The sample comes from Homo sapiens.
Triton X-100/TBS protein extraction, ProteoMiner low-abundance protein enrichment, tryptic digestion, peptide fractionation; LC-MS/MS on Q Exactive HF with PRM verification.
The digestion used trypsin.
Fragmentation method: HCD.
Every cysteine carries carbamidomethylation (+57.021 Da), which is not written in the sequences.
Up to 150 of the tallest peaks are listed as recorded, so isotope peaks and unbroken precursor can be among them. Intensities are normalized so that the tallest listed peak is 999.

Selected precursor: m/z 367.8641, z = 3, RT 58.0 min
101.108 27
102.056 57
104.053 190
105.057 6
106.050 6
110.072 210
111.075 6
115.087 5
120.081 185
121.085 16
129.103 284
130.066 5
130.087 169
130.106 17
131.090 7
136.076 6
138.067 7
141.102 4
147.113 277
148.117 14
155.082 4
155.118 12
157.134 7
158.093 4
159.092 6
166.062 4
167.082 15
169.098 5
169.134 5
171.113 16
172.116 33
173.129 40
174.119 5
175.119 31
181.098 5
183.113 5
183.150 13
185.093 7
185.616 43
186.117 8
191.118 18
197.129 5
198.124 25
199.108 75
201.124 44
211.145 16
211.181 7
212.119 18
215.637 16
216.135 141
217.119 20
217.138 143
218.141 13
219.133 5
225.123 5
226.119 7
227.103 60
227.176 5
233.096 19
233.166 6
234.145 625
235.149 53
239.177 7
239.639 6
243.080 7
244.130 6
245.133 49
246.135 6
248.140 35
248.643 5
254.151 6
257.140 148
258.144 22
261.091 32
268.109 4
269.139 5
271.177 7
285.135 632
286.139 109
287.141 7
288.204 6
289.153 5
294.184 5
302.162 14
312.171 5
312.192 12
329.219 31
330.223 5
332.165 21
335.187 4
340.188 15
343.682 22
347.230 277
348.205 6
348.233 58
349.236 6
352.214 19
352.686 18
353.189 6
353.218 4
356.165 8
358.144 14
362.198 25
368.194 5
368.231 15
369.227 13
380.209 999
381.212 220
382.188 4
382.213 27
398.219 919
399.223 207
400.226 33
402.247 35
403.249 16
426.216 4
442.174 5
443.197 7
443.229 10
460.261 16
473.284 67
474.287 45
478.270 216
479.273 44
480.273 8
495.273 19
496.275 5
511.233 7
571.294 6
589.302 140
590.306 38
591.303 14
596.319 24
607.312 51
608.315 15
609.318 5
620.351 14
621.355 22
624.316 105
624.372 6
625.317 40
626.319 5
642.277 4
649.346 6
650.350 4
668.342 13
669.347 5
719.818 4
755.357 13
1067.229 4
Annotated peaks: 101.108 Imm-K; 102.056 Imm-E; 104.053 Imm-M; 105.057 Imm-M iso1; 110.072 Imm-H; 111.075 Imm-H iso1; 120.081 Imm-F; 121.085 Imm-F iso1; 129.103 y1-H2O; 130.087 y1-NH3; 130.106 y1-H2O iso1; 131.090 y1-NH3 iso1; 147.113 y1; 148.117 y1 iso1; 173.129 internal-LS-CO; 174.119 y3²⁺; 183.113 internal-LS-H2O; 183.150 internal-LP-CO; 199.108 internal-PE-CO; 201.124 internal-LS; 211.145 internal-LP; 216.135 y2-H2O; 217.119 y2-NH3; 217.138 internal-ML-CO; 218.141 internal-ML-CO iso1; 227.103 internal-PE; 233.096 internal-EM-CO; 234.145 y2; 235.149 y2 iso1; 239.639 y4²⁺; 243.080 internal-EM-H2O; 245.133 internal-ML; 246.135 internal-ML iso1; 248.140 b4²⁺; 248.643 b4²⁺ iso1; 257.140 a2; 258.144 a2 iso1; 261.091 internal-EM; 285.135 b2; 286.139 b2 iso1; 287.141 b2 iso2; 329.219 y3-H2O; 330.223 y3-H2O iso1; 332.165 internal-MLS; 340.188 internal-LPE; 343.682 y6-H2O²⁺; 347.230 y3; 348.233 y3 iso1; 349.236 y3 iso2; 352.686 y6²⁺; 353.189 y6²⁺ iso1; 358.144 internal-PEM; 380.209 b3-H2O; 381.212 b3-H2O iso1; 382.213 b3-H2O iso2; 398.219 b3; 399.223 b3 iso1; 400.226 b3 iso2; 460.261 y4-H2O; 478.270 y4; 479.273 y4 iso1; 480.273 y4 iso2; 495.273 b4; 496.275 b4 iso1; 589.302 y5-H2O; 590.306 y5-H2O iso1; 596.319 a5; 607.312 y5; 608.315 y5 iso1; 609.318 y5 iso2; 624.316 b5; 625.317 b5 iso1; 626.319 b5 iso2; 755.357 b6
Top candidate: HFLPEMLSK (99%)
PTMs: none | Elemental formula: C51H80N12O13S | Theoretical neutral mass: 1100.5689 Da | Backbone bonds with an ion: 7 of 8 | Protein: Eukaryotic translation initiation factor 4 gamma 2 (EIF4G2, P78344) | Residues: 576-584 | Precursor neutral mass: 1100.570 Da